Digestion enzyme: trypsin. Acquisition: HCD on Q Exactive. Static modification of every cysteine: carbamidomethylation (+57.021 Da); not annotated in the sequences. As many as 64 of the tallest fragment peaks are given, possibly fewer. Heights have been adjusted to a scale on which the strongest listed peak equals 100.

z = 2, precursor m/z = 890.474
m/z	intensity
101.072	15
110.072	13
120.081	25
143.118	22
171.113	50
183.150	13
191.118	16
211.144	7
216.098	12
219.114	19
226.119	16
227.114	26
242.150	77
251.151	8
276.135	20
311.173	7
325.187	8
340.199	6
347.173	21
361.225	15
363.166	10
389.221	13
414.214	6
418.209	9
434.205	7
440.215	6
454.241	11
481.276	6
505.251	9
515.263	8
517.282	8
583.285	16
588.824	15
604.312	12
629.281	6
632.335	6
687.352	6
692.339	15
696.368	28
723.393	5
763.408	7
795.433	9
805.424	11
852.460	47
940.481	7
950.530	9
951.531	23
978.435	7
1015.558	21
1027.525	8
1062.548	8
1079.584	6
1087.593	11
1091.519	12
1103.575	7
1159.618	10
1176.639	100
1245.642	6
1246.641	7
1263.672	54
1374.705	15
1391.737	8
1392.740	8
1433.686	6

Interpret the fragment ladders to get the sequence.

The precursor is at m/z 890.474, its charge is 2+, and its neutral mass is 1778.933 Da.

y series, C-terminal residue first, counted from water plus a proton (19.018):
y2 227.114: +208.096 = a gap, perhaps A + H
y3 340.199: +113.085 = L/I
y4 454.241: +114.042 = N
y5 583.285: +129.044 = E
y6 696.368: +113.083 = L/I
y7 795.433: +99.065 = V
y8 852.460: +57.027 = G
y9 951.531: +99.071 = V
y10 1079.584: +128.053 = Q
y11 1176.639: +97.055 = P
y12 1263.672: +87.033 = S
y13 1391.737: +128.065 = Q
Spacing between the final y ion and MH+: 388.20 = a gap of unknown composition

From the N-terminus, the b series, with one proton (1.007) as its origin:
b2 171.113: +170.106 = a gap, perhaps A + V, or G + L/I
b3 242.150: +71.037 = A
b4 389.221: +147.071 = F
b5 517.282: +128.061 = Q
b6 604.312: +87.030 = S

Putting the steps together: [170.106]AFQSPQVGVLENL[208.096]. This is not a full sequence. L = Leu or Ile.

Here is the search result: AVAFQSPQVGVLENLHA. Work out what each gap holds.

The gap of 170.106 is AV, calculated 170.106.
The gap of 208.096 is HA, calculated 208.096.
Peptide mass: 1778.932 Da (calculated).

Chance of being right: 99%
Peak assignments:
227.114 y2
340.199 y3
454.241 y4
583.285 y5
696.368 y6
795.433 y7
852.460 y8
951.531 y9
1079.584 y10
1176.639 y11
588.824 y11++
1263.672 y12
632.335 y12++
1391.737 y13
805.424 y15++
171.113 b2
242.150 b3
389.221 b4
517.282 b5
604.312 b6
1062.548 y10-NH3
1159.618 y11-NH3
1246.641 y12-NH3
1374.705 y13-NH3
143.118 a2
361.225 a4
191.118 AF-CO internal
216.098 QS internal
219.114 AF internal
226.119 PQ internal
251.151 LH internal
276.135 FQ internal
325.187 PQV internal
347.173 AFQ internal
363.166 FQS internal
434.205 AFQS internal
481.276 PQVGV internal
101.072 imm. Q
110.072 imm. H
120.081 imm. F
1392.740 y13 M+1